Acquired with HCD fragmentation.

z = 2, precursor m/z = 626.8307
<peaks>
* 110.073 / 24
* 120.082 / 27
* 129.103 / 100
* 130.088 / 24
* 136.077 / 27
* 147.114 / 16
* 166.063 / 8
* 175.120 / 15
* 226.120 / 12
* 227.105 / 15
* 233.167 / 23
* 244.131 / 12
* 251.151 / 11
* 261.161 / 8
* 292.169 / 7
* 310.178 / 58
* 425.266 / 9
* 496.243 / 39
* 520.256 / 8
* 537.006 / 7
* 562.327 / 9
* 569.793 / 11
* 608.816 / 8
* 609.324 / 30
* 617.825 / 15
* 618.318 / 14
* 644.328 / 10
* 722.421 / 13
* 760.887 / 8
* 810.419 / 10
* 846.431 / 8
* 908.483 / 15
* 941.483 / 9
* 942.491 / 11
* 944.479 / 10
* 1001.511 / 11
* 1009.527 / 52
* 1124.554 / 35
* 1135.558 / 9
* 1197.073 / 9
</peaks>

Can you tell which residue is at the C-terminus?
K = lysine.

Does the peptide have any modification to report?
Nope.

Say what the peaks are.
147.114 is y(1) | 310.178 is y(2) | 496.243 is y(4) | 609.324 is y(5) | 908.483 is y(8) | 1009.527 is y(9) | 1124.554 is y(10) | 244.131 is b(2) | 644.328 is b(6) | 129.103 is y(1)-H2O | 130.088 is y(1)-NH3 | 292.169 is y(2)-H2O | 226.120 is b(2)-H2O | 227.105 is b(2)-NH3 | 617.825 is prec-H2O++ | 618.318 is prec-NH3++ | 136.077 is immonium Y

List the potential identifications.
1. KDTGELLGEYK [near certain]